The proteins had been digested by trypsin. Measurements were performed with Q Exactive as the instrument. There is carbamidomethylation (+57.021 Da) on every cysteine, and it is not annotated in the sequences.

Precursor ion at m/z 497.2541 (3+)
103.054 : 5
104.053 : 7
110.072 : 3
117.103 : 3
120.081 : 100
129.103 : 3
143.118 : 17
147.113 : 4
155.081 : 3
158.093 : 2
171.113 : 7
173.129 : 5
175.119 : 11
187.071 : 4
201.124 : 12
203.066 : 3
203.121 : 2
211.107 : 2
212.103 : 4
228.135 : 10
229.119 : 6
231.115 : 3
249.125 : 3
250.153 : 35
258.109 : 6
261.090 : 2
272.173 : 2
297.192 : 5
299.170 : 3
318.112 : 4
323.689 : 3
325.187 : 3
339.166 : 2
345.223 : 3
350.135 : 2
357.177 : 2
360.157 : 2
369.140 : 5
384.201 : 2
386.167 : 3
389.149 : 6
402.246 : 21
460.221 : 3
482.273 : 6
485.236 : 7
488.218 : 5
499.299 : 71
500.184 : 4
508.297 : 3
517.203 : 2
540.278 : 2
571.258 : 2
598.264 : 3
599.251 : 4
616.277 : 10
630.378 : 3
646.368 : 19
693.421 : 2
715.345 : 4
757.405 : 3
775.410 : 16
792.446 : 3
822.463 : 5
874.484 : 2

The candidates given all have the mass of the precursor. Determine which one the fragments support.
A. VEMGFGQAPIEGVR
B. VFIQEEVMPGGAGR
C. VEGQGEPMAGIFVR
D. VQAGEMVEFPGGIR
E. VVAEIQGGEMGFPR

Option D: VQAGEMVEFPGGIR. Series b and y, matched ions: 3 for A, 1 for B, 2 for C, 14 for D and 2 for E.

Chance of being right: 0.99
Fragment assignments: 175.119 -> y1, 345.223 -> y3, 402.246 -> y4, 499.299 -> y5, 250.153 -> y5^2, 646.368 -> y6, 323.689 -> y6^2, 775.410 -> y7, 874.484 -> y8, 228.135 -> b2, 299.170 -> b3, 485.236 -> b5, 616.277 -> b6, 715.345 -> b7, 158.093 -> y1-17, 482.273 -> y5-17, 757.405 -> y7-18, 211.107 -> b2-17, 339.166 -> b4-17, 598.264 -> b6-18, 599.251 -> b6-17, 143.118 -> int. GI-28, 155.081 -> int. PG, 171.113 -> int. GI, 187.071 -> int. GE, 201.124 -> int. VE-28, 203.121 -> int. MV-28, 212.103 -> int. PGG, 229.119 -> int. VE, 231.115 -> int. MV, 258.109 -> int. AGE, 261.090 -> int. EM, 318.112 -> int. GEM, 325.187 -> int. PGGI, 360.157 -> int. EMV, 386.167 -> int. QAGE, 389.149 -> int. AGEM, 104.053 -> M immonium, 120.081 -> F immonium